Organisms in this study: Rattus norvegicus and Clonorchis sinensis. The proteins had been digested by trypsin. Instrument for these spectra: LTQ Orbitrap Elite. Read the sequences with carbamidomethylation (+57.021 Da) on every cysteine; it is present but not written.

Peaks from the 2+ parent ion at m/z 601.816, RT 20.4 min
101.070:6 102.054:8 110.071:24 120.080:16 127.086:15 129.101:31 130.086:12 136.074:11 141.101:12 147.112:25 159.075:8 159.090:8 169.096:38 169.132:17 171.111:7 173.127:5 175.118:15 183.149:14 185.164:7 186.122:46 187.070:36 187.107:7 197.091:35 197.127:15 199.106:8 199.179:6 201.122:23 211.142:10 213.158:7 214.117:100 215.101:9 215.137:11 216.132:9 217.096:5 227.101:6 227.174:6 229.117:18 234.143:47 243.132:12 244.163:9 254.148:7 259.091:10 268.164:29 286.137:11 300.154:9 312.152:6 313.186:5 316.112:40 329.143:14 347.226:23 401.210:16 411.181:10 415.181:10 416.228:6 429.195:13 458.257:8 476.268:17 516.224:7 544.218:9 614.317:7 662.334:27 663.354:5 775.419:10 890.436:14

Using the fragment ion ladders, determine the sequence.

Given a precursor m/z of 601.816 and a charge of 2+, the neutral mass equals 1201.617 Da.

y-ion ladder, read starting at the C-terminus, from H2O plus a proton (19.018):
y1 147.112: +128.094 = K
y2 234.143: +87.031 = S
y3 347.226: +113.083 = L/I
y4 476.268: +129.042 = E
y? 662.334: +186.066 = a gap that may be W, or A + D, or E + G (this step gives no order)
y? 775.419: +113.085 = L/I
y? 890.436: +115.017 = D
Remaining mass between the last y ion and MH+: 312.19 = tentatively R + R

The b series goes from the N-terminus, and its starting value is a proton (1.007):
b2 214.117: +213.110 = a gap that may be G + R, or N + V (this step gives no order)
b3 313.186: +99.069 = V

That gives (213.110 Da)VDL(186.066 Da)ELSK; these steps do not settle the rest. L = Leu or Ile.

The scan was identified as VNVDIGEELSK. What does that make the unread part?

213.110 Da is VN, whose residues add up to 213.111.
186.066 Da is GE, whose residues add up to 186.064.
Total: 1201.619 Da calculated, 1201.617 Da from the precursor.

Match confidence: 99%
What each peak is: 147.11 -> y1, 234.14 -> y2, 347.23 -> y3, 476.27 -> y4, 662.33 -> y6, 775.42 -> y7, 890.44 -> y8, 214.12 -> b2, 313.19 -> b3, 129.10 -> y1-H2O, 130.09 -> y1-NH3, 216.13 -> y2-H2O, 458.26 -> y4-H2O, 197.09 -> b2-NH3, 411.18 -> b4-NH3, 186.12 -> a2, 286.14 -> int. DIG, 300.15 -> int. IGE, 316.11 -> int. GEE, 329.14 -> int. NVD, 415.18 -> int. DIGE, 429.20 -> int. IGEE, 102.05 -> imm(E)